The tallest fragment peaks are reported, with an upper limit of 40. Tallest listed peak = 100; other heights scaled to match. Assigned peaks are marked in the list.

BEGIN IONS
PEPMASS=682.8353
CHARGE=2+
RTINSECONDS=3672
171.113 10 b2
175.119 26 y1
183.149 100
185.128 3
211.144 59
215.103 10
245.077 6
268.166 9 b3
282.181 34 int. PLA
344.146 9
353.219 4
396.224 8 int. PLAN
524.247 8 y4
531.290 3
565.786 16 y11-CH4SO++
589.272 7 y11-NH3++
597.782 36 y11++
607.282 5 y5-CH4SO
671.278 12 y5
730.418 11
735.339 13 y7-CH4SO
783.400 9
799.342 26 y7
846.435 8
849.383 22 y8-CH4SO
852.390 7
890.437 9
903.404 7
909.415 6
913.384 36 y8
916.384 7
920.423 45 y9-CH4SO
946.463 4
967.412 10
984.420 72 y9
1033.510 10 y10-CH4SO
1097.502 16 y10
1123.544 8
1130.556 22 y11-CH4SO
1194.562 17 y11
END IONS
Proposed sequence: AVPLANGAM(ox)SFDR, very strong, 99%
Chemical formula: C58H93N17O19S
Calculated mass: 1363.6554 Da
Explained intensity: 62%
Backbone bonds with an ion: 8 of 12
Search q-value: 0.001
Termini: one end was not made by the enzyme

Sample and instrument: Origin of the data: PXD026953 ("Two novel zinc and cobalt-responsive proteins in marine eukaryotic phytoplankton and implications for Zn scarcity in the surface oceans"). Sample conditions: organism: Thalassiosira pseudonana; strain: CCMP1335; material: whole cells; treatment: cobalt added (no zinc); time: log phase; medium: EDTA-buffered trace metal seawater medium. The protease used was trypsin. Data were collected on Q Exactive.